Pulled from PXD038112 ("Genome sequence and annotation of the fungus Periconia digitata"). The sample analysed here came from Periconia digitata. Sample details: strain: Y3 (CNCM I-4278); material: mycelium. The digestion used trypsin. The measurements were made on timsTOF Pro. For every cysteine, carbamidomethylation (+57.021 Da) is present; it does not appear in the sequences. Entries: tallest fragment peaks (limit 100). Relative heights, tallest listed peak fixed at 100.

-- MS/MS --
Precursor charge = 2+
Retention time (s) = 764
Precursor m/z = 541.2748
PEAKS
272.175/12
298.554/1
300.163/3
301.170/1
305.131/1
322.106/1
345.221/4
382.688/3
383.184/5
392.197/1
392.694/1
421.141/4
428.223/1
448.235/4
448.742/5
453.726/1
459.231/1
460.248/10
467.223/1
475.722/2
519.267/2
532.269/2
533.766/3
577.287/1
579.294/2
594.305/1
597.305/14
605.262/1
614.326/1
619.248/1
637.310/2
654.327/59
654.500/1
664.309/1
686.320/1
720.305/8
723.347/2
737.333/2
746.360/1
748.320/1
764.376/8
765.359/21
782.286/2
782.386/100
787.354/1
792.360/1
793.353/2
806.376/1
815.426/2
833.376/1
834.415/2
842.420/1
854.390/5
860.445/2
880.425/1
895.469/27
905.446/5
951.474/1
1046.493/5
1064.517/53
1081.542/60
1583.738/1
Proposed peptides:
* WIQGHDLGR [99%]
Modified residues: none; Elemental formula: C48H72N16O13; Precursor mass error: -10.6 ppm; Intensity explained: 72%; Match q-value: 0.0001; Neutral mass: 1080.535 Da; Order taken from the database: L7-R9
Identified fragments: {"a2+": 272.175, "y3+": 345.221, "y7-H2O++": 382.688, "y7-NH3++": 383.184, "b3+": 428.223, "y8++": 448.235, "y4+": 460.248, "precursor-H2O++": 532.269, "y5-H2O+": 579.294, "y5+": 597.305, "y6+": 654.327, "b6-NH3+": 720.305, "b6+": 737.333, "y7-H2O+": 764.376, "y7-NH3+": 765.359, "y7+": 782.386, "y8+": 895.469, "precursor+": 1081.542}